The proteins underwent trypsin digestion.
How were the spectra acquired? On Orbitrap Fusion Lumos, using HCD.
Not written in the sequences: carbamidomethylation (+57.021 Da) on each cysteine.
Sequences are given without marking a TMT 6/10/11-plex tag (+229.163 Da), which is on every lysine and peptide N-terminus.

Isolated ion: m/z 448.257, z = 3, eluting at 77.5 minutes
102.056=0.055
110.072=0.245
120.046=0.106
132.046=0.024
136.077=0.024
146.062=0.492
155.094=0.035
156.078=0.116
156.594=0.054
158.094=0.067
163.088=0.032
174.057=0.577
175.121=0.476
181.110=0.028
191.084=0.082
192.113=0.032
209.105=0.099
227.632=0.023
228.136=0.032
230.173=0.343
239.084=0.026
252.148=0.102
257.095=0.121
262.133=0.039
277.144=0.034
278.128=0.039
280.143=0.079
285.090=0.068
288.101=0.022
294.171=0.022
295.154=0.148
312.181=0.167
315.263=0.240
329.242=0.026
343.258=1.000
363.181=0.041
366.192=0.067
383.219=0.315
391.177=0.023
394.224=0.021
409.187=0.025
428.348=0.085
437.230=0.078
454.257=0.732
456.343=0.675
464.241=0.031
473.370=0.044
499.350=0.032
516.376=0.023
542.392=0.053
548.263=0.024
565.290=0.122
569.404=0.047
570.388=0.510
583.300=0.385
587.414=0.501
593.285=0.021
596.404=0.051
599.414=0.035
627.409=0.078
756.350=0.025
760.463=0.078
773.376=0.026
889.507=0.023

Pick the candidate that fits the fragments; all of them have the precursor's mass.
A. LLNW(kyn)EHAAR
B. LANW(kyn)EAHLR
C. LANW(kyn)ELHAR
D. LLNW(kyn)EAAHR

Option D.

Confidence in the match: 90%
Peak annotations:
102.056 → imm E
110.072 → imm H
156.594 → y2^2
158.094 → y1-NH3
175.121 → y1
181.110 → int AH-CO
192.113 → y3^2
209.105 → int AH
227.632 → y4^2
228.136 → int LN
230.173 → tag ion
280.143 → int AAH
294.171 → y2-H2O
295.154 → y2-NH3
312.181 → y2
315.263 → a1
343.258 → b1
366.192 → y3-NH3
383.219 → y3
409.187 → int EAAH
428.348 → a2
437.230 → y4-NH3
454.257 → y4
456.343 → b2
542.392 → a3
565.290 → y5-H2O
570.388 → b3
583.300 → y5
756.350 → y6-NH3
760.463 → b4
773.376 → y6
889.507 → b5